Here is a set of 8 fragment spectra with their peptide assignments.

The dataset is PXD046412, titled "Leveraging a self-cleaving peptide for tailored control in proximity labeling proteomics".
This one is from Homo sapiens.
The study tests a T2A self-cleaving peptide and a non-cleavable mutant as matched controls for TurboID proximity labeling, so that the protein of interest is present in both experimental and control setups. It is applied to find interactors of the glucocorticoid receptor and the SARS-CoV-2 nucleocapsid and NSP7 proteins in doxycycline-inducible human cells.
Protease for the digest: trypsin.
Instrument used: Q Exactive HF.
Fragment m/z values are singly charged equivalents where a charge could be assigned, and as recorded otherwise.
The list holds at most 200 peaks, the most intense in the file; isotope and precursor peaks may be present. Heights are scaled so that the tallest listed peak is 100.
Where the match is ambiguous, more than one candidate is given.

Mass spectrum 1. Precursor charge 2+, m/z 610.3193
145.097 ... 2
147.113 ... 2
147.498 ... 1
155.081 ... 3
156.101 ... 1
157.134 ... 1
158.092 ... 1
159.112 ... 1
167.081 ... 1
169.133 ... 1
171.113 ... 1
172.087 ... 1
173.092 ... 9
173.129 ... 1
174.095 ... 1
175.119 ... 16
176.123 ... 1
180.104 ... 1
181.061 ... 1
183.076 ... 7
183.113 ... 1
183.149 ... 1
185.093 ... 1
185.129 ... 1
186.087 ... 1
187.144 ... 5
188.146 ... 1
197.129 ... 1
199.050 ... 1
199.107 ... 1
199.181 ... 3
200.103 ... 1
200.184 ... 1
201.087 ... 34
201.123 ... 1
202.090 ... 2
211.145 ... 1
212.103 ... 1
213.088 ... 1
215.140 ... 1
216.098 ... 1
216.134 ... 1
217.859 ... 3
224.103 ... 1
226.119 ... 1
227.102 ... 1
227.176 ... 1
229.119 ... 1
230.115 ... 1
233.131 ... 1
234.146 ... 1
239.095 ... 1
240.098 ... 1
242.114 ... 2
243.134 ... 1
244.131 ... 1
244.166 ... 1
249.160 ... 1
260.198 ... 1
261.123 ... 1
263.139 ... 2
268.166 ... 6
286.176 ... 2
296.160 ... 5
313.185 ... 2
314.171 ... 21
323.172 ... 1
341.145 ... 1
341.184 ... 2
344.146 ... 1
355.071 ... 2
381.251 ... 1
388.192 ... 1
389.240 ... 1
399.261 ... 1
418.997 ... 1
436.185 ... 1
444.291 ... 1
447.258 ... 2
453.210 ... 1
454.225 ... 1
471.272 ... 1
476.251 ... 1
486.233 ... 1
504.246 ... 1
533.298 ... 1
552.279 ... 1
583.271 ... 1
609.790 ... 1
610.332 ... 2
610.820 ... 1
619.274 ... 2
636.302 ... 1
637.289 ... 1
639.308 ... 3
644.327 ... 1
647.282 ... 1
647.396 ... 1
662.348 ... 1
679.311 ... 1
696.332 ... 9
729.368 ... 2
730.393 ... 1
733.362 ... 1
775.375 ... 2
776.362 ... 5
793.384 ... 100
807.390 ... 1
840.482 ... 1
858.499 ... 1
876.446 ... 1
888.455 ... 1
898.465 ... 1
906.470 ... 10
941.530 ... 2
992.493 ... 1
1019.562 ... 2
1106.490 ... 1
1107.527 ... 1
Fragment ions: 155.081 [internal PG] | 157.134 [internal AI-CO] | 158.092 [y1-NH3] | 173.092 [a2] | 174.095 [a2+i] | 175.119 [y1] | 176.123 [y1+i] | 183.076 [b2-H2O] | 183.149 [internal IP-CO] | 185.129 [internal AI] | 199.181 [internal II-CO] | 200.184 [internal II-CO+i] | 201.087 [b2] | 202.090 [b2+i] | 211.145 [internal IP] | 224.103 [internal PGS-H2O] | 226.119 [internal GSV-H2O] | 227.176 [internal II] | 242.114 [internal PGS] | 244.131 [internal GSV] | 263.139 [internal VY] | 268.166 [internal IPG] | 286.176 [a3] | 296.160 [b3-H2O] | 314.171 [b3] | 341.184 [internal PGSV] | 381.251 [internal IIPG] | 388.192 [y7-H2O^2] | 436.185 [y3-NH3] | 453.210 [y3] | 504.246 [internal PGSVY] | 552.279 [y4] | 619.274 [internal PGSVYD] | 639.308 [y5] | 679.311 [y6-NH3] | 696.332 [y6] | 775.375 [y7-H2O] | 776.362 [y7-NH3] | 793.384 [y7] | 888.455 [y8-H2O] | 906.470 [y8] | 1019.562 [y9]
Interpretation: EAIIPGSVYDR
Confidence in the match: high
Theoretical neutral mass: 1218.6245 Da
Cleavages seen: 8 of 10
Taxon: Homo sapiens
Precursor neutral mass: 1218.624 Da

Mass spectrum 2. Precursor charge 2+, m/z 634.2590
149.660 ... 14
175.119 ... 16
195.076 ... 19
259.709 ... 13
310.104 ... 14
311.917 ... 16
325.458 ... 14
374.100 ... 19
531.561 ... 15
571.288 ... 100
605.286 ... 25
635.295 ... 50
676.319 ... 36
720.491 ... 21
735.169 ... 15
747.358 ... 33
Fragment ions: 175.119 [y1] | 374.100 [b3-H2O] | 605.286 [y5] | 676.319 [y6] | 747.358 [y7]
Interpretation: EM[Oxidation]DEAATAEER
Confidence in the match: fairly high
Theoretical neutral mass: 1266.5034 Da
Cleavages seen: 4 of 10
Taxon: Homo sapiens
Precursor neutral mass: 1266.503 Da

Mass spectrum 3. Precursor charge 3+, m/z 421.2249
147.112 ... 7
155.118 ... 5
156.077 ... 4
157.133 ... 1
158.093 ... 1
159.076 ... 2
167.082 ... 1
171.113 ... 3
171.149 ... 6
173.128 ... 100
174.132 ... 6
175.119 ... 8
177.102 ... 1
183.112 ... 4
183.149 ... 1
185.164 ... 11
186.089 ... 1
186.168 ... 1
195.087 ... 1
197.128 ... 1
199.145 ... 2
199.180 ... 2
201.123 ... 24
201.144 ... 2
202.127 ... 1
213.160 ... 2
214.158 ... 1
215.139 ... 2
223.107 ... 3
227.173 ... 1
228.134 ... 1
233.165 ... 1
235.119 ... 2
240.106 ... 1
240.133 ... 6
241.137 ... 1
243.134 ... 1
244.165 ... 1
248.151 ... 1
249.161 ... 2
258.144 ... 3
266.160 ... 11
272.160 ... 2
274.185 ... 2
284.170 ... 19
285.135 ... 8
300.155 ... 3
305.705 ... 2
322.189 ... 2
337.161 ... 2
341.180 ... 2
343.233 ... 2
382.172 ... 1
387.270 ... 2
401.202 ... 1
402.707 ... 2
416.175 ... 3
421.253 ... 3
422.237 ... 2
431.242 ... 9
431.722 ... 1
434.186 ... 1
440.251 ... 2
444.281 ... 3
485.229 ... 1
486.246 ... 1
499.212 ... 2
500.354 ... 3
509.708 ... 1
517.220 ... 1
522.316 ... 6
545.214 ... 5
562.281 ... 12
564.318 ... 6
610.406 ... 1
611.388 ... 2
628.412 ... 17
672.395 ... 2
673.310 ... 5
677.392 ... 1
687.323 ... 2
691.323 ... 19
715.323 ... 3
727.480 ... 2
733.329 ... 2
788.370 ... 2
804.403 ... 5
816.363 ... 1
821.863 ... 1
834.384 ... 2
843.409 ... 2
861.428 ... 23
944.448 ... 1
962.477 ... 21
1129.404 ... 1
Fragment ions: 147.112 [y1] | 159.076 [internal TG] | 171.113 [internal GI] | 171.149 [internal VV-CO] | 173.128 [a2] | 174.132 [a2+i] | 183.112 [b2-H2O] | 199.145 [internal VV] | 201.123 [b2] | 202.127 [b2+i] | 215.139 [internal IE-CO] | 240.133 [internal VTG-H2O] | 241.137 [internal VTG-H2O+i] | 243.134 [internal IE] | 258.144 [internal VTG] | 266.160 [y2-H2O] | 272.160 [internal TGI] | 284.170 [y2] | 285.135 [internal FH] | 300.155 [internal GIE] | 337.161 [y5-H2O^2] | 401.202 [internal TGIE] | 402.707 [y6^2] | 416.175 [internal MFH] | 431.242 [y3] | 440.251 [b5-H2O] | 545.214 [internal EMFH] | 562.281 [y4] | 673.310 [y5-H2O] | 691.323 [y5] | 804.403 [y6] | 843.409 [y7-H2O] | 861.428 [y7] | 962.477 [y8]
Interpretation: TVVTGIEMFHK
Confidence in the match: high
Theoretical neutral mass: 1260.6536 Da
Cleavages seen: 9 of 10
Taxon: Homo sapiens
Precursor neutral mass: 1260.653 Da

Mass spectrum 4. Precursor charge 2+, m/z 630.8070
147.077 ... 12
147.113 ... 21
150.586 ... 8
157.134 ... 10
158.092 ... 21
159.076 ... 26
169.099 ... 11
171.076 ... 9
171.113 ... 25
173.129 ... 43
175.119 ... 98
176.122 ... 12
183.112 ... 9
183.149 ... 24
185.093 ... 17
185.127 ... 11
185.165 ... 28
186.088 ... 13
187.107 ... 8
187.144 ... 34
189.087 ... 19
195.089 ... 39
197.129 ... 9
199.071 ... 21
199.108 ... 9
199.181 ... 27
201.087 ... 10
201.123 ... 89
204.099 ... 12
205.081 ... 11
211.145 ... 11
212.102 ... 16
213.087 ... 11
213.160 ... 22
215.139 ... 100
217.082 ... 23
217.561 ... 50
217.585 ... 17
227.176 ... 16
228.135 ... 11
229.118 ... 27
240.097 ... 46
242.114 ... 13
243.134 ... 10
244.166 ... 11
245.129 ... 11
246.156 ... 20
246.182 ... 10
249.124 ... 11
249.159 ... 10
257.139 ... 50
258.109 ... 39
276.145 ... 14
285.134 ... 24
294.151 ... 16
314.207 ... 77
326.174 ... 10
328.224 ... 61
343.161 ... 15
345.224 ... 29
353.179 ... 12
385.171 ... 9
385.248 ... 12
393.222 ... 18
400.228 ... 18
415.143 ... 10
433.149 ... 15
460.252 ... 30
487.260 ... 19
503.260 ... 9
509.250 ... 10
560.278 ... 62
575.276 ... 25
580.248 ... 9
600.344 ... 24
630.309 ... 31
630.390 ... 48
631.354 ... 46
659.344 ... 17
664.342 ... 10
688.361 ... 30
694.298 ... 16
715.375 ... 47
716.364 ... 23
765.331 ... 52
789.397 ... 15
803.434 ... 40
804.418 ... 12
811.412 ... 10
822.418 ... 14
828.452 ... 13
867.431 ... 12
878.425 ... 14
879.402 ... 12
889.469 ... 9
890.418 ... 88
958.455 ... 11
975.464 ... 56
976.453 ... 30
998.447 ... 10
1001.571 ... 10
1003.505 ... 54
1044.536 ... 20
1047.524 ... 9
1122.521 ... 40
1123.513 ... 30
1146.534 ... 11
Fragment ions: 158.092 [y1-NH3] | 175.119 [y1] | 176.122 [y1+i] | 189.087 [a2] | 199.071 [b2-H2O] | 217.082 [b2] | 246.156 [y2] | 400.228 [y4] | 415.143 [b4-H2O] | 433.149 [b4] | 487.260 [y5] | 600.344 [y6] | 715.375 [y7] | 828.452 [y8] | 1044.536 [y10]
Interpretation: DTDTLDLSGPAR
Confidence in the match: high
Theoretical neutral mass: 1259.5994 Da
Cleavages seen: 8 of 11
Taxon: Homo sapiens
Precursor neutral mass: 1259.599 Da
Likely interfering peptide: EQISDIDDAVR (2+), giving 258.109 [b2] | 345.224 [y3] | 460.252 [y4] | 575.276 [y5] | 688.361 [y6] | 890.418 [y8] | 1003.505 [y9]

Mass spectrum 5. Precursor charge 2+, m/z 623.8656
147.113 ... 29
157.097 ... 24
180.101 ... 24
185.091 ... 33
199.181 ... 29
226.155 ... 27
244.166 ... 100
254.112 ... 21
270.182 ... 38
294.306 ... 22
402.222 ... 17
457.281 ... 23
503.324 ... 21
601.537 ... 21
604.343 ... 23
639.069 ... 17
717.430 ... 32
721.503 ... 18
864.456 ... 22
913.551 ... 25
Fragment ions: 147.113 [y1] | 157.097 [b2] | 226.155 [y2-H2O] | 244.166 [y2] | 270.182 [b3] | 457.281 [y5] | 604.343 [y6] | 717.430 [y7] | 864.456 [y8] | 913.551 [y9-CH4SO]
Interpretation: GVLLM[Oxidation]LFGGVPK
Confidence in the match: high
Theoretical neutral mass: 1245.7155 Da
Cleavages seen: 8 of 11
Taxon: Homo sapiens
Precursor neutral mass: 1245.717 Da

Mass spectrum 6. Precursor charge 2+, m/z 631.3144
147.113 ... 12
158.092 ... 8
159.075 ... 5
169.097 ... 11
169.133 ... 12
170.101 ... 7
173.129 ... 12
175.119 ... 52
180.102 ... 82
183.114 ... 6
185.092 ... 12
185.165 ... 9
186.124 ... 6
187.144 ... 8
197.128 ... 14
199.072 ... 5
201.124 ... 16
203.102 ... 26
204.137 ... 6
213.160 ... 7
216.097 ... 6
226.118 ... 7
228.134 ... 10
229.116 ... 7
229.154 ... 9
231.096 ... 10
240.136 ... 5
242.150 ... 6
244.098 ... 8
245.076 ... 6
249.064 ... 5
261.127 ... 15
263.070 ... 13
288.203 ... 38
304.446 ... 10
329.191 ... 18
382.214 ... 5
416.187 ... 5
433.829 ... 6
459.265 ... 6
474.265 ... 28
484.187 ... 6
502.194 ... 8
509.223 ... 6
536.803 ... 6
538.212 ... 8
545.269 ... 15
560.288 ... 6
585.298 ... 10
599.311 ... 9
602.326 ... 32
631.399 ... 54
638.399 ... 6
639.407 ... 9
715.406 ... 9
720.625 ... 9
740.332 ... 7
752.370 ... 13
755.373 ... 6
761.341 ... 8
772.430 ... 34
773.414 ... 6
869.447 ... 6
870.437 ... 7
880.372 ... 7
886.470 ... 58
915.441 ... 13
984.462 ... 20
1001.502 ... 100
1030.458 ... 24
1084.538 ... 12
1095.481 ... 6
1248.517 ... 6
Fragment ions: 158.092 [y1-NH3] | 175.119 [y1] | 197.128 [b2-CH4SO] | 242.150 [internal IQ] | 261.127 [b2] | 263.070 [internal M[Oxidation]D] | 288.203 [y2] | 474.265 [y4] | 585.298 [y5-NH3] | 599.311 [precursor-CH4SO^2] | 602.326 [y5] | 715.406 [y6] | 772.430 [y7] | 869.447 [y8-NH3] | 886.470 [y8] | 984.462 [y9-NH3] | 1001.502 [y9] | 1084.538 [y10-CH4SO]
Interpretation: IM[Oxidation]DNGIQGELR
Confidence in the match: high
Theoretical neutral mass: 1260.6132 Da
Cleavages seen: 8 of 10
Taxon: Homo sapiens
Precursor neutral mass: 1260.614 Da

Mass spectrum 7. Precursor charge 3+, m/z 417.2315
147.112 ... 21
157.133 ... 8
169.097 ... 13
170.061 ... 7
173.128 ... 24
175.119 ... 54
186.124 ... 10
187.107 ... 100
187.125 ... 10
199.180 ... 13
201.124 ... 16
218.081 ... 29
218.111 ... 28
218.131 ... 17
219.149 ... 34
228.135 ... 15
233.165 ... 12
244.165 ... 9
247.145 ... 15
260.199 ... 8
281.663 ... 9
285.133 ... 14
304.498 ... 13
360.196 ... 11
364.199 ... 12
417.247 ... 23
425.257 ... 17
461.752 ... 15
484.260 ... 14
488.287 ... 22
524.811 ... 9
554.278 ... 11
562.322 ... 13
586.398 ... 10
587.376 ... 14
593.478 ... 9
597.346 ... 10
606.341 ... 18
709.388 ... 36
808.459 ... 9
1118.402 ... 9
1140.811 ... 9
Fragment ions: 175.119 [y1] | 187.107 [a2] | 281.663 [y4^2] | 425.257 [y3] | 461.752 [y7^2] | 562.322 [y4] | 709.388 [y5] | 808.459 [y6]
Interpretation: DVINVFHHLR
Confidence in the match: high
Theoretical neutral mass: 1248.6727 Da
Cleavages seen: 6 of 9
Taxon: Homo sapiens
Precursor neutral mass: 1248.673 Da

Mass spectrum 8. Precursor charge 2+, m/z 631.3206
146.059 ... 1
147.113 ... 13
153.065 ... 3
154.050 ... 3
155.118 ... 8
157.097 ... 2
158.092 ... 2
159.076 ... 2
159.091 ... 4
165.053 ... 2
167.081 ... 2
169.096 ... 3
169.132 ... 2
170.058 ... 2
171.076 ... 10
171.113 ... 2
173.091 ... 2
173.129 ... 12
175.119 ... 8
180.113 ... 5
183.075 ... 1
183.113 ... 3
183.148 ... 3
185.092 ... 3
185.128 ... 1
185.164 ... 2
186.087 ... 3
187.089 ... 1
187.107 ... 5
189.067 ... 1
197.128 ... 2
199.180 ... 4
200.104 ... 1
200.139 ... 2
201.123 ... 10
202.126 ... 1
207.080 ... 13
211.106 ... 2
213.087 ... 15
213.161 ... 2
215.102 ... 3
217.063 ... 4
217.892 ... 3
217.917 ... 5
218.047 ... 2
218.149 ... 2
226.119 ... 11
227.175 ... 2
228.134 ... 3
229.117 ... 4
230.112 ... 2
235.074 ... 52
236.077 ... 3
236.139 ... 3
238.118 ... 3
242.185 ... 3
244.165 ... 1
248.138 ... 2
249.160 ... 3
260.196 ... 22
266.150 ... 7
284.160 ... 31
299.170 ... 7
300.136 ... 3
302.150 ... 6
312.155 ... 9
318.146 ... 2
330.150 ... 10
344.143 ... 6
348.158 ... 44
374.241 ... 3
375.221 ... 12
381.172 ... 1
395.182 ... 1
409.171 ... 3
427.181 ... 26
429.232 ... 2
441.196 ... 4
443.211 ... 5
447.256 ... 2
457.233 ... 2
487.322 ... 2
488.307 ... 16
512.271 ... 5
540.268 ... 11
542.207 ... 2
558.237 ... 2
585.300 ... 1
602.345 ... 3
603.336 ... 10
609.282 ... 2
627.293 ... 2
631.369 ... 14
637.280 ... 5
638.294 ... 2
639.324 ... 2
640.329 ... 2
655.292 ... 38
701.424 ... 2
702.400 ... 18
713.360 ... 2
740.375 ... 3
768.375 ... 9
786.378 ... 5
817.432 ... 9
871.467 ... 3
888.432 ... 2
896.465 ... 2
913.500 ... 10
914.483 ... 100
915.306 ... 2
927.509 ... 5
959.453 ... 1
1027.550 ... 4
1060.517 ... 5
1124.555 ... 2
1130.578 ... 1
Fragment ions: 147.113 [y1] | 171.076 [b2-CH4SO] | 173.129 [internal SL-CO] | 183.113 [internal SL-H2O] | 185.092 [internal PD-CO] | 187.107 [internal DV-CO] | 201.123 [internal SL] | 202.126 [internal SL+i] | 207.080 [a2] | 213.087 [internal PD] | 215.102 [internal DV] | 217.063 [b2-H2O] | 229.117 [internal DL] | 235.074 [b2] | 236.077 [b2+i] | 242.185 [y2-H2O] | 260.196 [y2] | 284.160 [b3-CH4SO] | 312.155 [internal PDV] | 330.150 [b3-H2O] | 344.143 [internal DLD] | 348.158 [b3] | 375.221 [y3] | 427.181 [internal PDVD] | 443.211 [internal DVDL] | 488.307 [y4] | 540.268 [internal PDVDL] | 603.336 [y5] | 655.292 [internal PDVDLD] | 702.400 [y6] | 817.432 [y7] | 896.465 [y8-H2O] | 914.483 [y8]
Interpretation: M[Oxidation]SLPDVDLDLK
Confidence in the match: high
Theoretical neutral mass: 1260.6272 Da
Cleavages seen: 9 of 10
Taxon: Homo sapiens
Precursor neutral mass: 1260.627 Da